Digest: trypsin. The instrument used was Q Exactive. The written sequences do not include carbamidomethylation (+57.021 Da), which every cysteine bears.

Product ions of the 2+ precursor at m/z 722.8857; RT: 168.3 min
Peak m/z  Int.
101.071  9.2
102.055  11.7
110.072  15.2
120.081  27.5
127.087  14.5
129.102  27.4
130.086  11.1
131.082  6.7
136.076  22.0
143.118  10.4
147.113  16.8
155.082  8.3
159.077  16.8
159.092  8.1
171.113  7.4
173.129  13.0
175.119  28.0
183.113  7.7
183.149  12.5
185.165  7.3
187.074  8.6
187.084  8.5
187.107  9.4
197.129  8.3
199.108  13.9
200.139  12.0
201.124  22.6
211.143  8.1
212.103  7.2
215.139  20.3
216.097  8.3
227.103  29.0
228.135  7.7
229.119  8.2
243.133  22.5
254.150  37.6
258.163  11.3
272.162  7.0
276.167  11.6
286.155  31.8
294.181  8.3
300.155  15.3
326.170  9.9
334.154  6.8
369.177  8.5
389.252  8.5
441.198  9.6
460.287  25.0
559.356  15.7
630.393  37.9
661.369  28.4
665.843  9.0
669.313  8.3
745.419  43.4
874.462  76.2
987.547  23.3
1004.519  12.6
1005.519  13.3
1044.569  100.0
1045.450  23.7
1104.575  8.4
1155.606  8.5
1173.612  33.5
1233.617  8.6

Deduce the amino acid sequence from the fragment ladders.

From precursor m/z 722.8857 and charge 2+, the neutral mass comes to 1443.757 Da.

y ladder, read from the C-terminal end, beginning with water plus a proton (19.018):
y1 175.119: +156.101 = R
y2 276.167: +101.048 = T
y3 389.252: +113.085 = L/I
y4 460.287: +71.035 = A
y5 559.356: +99.069 = V
y6 630.393: +71.037 = A
y7 745.419: +115.026 = D
y8 874.462: +129.043 = E
y9 987.547: +113.085 = L/I
y10 1044.569: +57.022 = G
y11 1173.612: +129.043 = E
From the last y ion to the intact peptide (MH+): 271.15 = a gap, left open

Take a proton (1.007) as the start and read the b series from the N-terminus:
b2 159.077: +158.070 = a gap (could be A + S, or G + T, in either order)
b3 272.162: +113.085 = L/I

From these steps alone: [gap 158.070]LEGLEDAVALTR. Read L as L or I.

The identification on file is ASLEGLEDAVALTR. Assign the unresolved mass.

Gap 158.070 -> AS (158.069)
Whole peptide: calculated 1443.757 Da, measured 1443.757.

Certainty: 0.99
Annotated peaks: 1044.569 [y10+], 874.462 [y8+], 745.419 [y7+], 630.393 [y6+], 254.150 [b3-H2O+], 1173.612 [y11+], 175.119 [y1+], 460.287 [y4+], 987.547 [y9+], 201.124 [int SL], 243.133 [int LE], 215.139 [int LT], 159.077 [b2+], 559.356 [y5+], 300.155 [int LEG], 173.129 [int SL-CO], 102.055 [imm E], 276.167 [y2+], 143.118 [int GL-CO], 1155.606 [y11-H2O+], 389.252 [y3+], 197.129 [int LT-H2O], 183.113 [int SL-H2O], 171.113 [int GL], 272.162 [b3+], 131.082 [a2+]